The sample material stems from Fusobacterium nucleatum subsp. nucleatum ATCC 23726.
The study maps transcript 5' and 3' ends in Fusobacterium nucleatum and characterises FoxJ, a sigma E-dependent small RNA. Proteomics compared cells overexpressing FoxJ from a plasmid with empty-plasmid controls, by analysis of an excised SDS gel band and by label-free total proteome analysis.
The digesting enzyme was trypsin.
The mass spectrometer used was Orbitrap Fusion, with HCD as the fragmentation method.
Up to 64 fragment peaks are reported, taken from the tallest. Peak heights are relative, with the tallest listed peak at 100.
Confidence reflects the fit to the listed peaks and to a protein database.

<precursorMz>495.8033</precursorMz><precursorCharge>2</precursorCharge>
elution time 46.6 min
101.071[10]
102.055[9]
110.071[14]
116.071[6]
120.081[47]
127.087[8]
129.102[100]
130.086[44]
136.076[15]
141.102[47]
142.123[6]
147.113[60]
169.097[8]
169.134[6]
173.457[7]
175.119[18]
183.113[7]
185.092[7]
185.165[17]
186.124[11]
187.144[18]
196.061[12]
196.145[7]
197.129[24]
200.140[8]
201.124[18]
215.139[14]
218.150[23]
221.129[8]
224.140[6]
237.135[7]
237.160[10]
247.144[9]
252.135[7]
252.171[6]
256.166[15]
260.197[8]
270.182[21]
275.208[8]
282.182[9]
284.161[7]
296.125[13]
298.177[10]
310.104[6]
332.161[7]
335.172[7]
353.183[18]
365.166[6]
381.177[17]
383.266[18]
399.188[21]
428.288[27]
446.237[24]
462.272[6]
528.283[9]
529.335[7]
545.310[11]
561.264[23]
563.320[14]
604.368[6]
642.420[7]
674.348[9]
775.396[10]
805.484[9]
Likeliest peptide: (+57.02)-KYLTPLAK
Assignment confidence: 65%
Alternative assignments: K(+57.02)YLTPLAK (25%)
Positional isomers that this scan does not fully resolve.
Taxon: Fusobacterium nucleatum
Matched peaks (top candidate): 129.102 -> y1-H2O | 147.113 -> y1 | 130.086 -> y1-NH3 | 428.288 -> y4 | 218.150 -> y2 | 201.124 -> y2-NH3 | 136.076 -> imm. Y | 256.166 -> y5-H2O²⁺ | 563.320 -> b4 | 545.310 -> b4-H2O | 186.124 -> b1 | 805.484 -> y7 | 282.182 -> int(PLA) | 200.140 -> y2-H2O | 642.420 -> y6 | 529.335 -> y5 | 332.161 -> b2-NH3 | 462.272 -> b3